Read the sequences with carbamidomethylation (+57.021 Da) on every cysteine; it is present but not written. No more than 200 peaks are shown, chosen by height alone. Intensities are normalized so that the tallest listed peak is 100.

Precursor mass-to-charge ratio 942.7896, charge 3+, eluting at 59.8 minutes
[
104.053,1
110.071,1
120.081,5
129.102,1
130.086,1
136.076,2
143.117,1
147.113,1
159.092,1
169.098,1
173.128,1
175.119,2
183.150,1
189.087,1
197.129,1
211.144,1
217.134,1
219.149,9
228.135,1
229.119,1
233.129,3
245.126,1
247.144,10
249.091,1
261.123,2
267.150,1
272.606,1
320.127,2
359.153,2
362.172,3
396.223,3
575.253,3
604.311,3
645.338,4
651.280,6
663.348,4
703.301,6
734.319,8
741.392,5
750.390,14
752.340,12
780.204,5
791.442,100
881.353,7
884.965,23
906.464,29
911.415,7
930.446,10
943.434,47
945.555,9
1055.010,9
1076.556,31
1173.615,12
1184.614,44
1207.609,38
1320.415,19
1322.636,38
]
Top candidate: VFFPYTM(ox)AATM(ox)LVDMGIDPYRIDK [0.90]
Chemical formula: C129H196N28O37S3
Error: -0.3 ppm
Cleavages seen: 7 of 23
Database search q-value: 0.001
Neutral mass: 2825.347 Da
Residues whose order the peaks leave open: V1-F2, F3-V13, G16-I17, P19-D23
Peak identities: 104.05: Imm-M, 120.08: Imm-F, 129.10: y1-H2O, 130.09: y1-NH3, 136.08: Imm-Y, 147.11: y1, 217.13: int(FP-CO), 219.15: a2, 229.12: int(ID), 233.13: int(PY-CO), 245.13: int(FP), 247.14: b2, 249.09: int(TM(ox)), 261.12: int(PY), 320.13: int(TM(ox)A), 362.17: int(PYT), 396.22: y6 2+, 604.31: y10 2+, 645.34: int(PYRID), 651.28: int(PYTM(ox)AA), 791.44: y6, 906.46: y7, 1076.56: y9, 1207.61: y10, 1322.64: y11

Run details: Sample from Polytomella sp. SAG 198.80. Conditions of this sample: strain: SAG 198.80; material: cells; medium: HBP medium with butyrate (1 gC/L); time: exponential growth phase. Protease for the digest: trypsin. Data acquired on Q Exactive HF.